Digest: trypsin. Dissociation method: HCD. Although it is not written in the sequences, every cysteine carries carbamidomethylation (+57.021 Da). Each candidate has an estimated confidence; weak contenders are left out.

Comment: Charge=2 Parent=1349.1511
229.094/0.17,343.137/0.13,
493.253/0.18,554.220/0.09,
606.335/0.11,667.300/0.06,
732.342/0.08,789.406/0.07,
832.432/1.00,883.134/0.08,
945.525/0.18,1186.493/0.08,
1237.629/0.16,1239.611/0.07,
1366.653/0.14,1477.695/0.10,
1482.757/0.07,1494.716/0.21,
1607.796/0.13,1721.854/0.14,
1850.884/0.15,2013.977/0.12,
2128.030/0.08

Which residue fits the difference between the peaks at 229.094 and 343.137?
A difference of 114.043 is observed; it matches asparagine (N), residue mass 114.043.

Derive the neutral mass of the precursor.
With 1.00728 as the proton mass, (m/z − 1.00728) × 2 = 2696.288 Da.

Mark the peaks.
- y4, 493.253
- y5, 606.335
- y7, 832.432
- y8, 945.525
- y10, 1237.629
- y11, 1366.653
- y12, 1494.716
- y13, 1607.796
- y14, 1721.854
- y15, 1850.884
- y16, 2013.977
- b2, 229.094
- b3, 343.137
- y12-NH3, 1477.695
- b5-NH3, 554.220
- b6-NH3, 667.300

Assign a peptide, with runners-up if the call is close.
NNNLDLYENIQEYEIPELGNFR
Match probability: 99%

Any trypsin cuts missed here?
Count: 0.